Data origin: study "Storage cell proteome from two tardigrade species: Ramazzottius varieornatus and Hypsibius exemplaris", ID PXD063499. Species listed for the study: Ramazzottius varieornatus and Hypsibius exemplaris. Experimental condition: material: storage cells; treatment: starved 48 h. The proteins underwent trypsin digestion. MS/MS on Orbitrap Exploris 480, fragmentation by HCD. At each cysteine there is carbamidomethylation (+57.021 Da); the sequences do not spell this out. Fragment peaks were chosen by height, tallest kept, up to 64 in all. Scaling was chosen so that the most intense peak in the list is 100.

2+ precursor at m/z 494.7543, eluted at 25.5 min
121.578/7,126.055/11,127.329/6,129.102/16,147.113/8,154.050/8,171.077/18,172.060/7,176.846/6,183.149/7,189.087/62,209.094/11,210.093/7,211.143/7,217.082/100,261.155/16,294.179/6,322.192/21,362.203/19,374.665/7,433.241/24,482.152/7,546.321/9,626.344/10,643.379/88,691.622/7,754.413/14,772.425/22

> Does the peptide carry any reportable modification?
No.

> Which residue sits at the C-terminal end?
Lysine (K).

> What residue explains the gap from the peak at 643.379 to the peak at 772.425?
A difference of 129.046 is observed; it matches glutamate (E), residue mass 129.043.

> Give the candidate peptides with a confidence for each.
SEEPLATNK
Match confidence: probable, 90%

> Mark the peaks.
b2 = 217.082 | y6 = 643.379 | a2 = 189.087 | y4 = 433.241 | y7 = 772.425 | y6(2+) = 322.192 | y3 = 362.203 | y2 = 261.155 | y1-H2O = 129.102 | y7-H2O = 754.413 | y6-NH3 = 626.344 | y5 = 546.321 | y1 = 147.113 | internal PL = 211.143 | internal PL-CO = 183.149

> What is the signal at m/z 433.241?
That peak, m/z 433.241, is y4: the last 4 residues (ATNK), charge 1+.

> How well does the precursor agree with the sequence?
theoretical_mz=494.7509; error=+6.8 ppm.